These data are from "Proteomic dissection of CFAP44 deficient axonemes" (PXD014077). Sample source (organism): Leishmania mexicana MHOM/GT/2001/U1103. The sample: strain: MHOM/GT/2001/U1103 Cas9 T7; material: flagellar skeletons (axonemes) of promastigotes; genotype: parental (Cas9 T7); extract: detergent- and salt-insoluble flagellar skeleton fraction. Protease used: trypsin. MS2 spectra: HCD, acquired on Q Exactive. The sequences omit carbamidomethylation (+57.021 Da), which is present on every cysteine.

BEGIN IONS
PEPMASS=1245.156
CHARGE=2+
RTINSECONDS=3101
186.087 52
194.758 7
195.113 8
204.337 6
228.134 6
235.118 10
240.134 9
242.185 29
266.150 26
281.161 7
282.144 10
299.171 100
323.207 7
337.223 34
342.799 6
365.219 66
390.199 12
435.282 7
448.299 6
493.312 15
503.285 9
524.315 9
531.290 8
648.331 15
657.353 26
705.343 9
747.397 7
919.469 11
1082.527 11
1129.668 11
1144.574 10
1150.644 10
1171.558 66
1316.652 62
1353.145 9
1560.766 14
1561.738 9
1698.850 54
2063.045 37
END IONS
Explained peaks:
| m/z | ion |
|---|---|
| 390.199 | y4+ |
| 503.285 | y5+ +L |
| 705.343 | y7+ +SD |
| 919.469 | y9+ +TL |
| 1082.527 | y10+ +Y |
| 1316.652 | y12+ +PH |
| 1698.850 | y16+ |
| 2063.045 | y20+ |
| 186.087 | b2+ +NA |
| 299.171 | b3+ +L |
| 524.315 | b5+ +KP |
| 281.161 | b3-H2O+ |
| 282.144 | b3-NH3+ |
| 195.113 | PP internal |
| 235.118 | PH internal |
| 242.185 | LK internal |
| 266.150 | PPA internal |
| 323.207 | KPP internal |
| 365.219 | PPAV internal |
Rank 1: NALKPPAVPGEVPHYTLSDLGEGK (high, 90%)
Chemical formula: C112H177N29O35
Monoisotopic mass: 2488.2962 Da
Share of listed intensity explained: 65%
Cleavages seen: 11 of 23
From protein: EF-hand domain-containing protein (LMXM_08_1120, E9AMI2)
Taxon: Leishmania mexicana
Precursor neutral mass: 2488.297 Da
Residues the ladder does not order: N1-A2, P6-V8, P9-V12, P13-H14, T16-L17, S18-D19, G21-K24